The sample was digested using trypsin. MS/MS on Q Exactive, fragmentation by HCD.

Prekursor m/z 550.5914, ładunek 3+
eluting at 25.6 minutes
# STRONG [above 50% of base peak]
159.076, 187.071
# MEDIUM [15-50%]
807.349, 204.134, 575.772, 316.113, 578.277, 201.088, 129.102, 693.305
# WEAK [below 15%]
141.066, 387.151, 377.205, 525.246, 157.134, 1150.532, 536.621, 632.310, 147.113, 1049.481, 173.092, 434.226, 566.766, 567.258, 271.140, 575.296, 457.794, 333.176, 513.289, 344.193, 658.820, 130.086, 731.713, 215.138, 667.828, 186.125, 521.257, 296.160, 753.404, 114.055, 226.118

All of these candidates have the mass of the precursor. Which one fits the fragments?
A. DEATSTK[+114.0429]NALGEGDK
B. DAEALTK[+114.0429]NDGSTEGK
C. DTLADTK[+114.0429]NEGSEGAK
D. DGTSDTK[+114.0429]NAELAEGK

Choose B, DAEALTK[+114.0429]NDGSTEGK.

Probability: 99%
Assigned peaks: y1-18 (129.10); y1-17 (130.09); y1 (147.11); a2 (159.08); int(AE-28) (173.09); y2-18 (186.13); b2 (187.07); int(AE) (201.09); y2 (204.13); int(LT) (215.14); b3 (316.11); y3 (333.18); int(TK[+114.0429]) (344.19); b4 (387.15); y4 (434.23); y5 (521.26); y9^2 (525.25); y10-18^2 (566.77); y10-17^2 (567.26); y10^2 (575.77); y6 (578.28); y11^2 (632.31); y12-18^2 (658.82); y12^2 (667.83); y7 (693.31); y8 (807.35); y9 (1049.48); y10 (1150.53)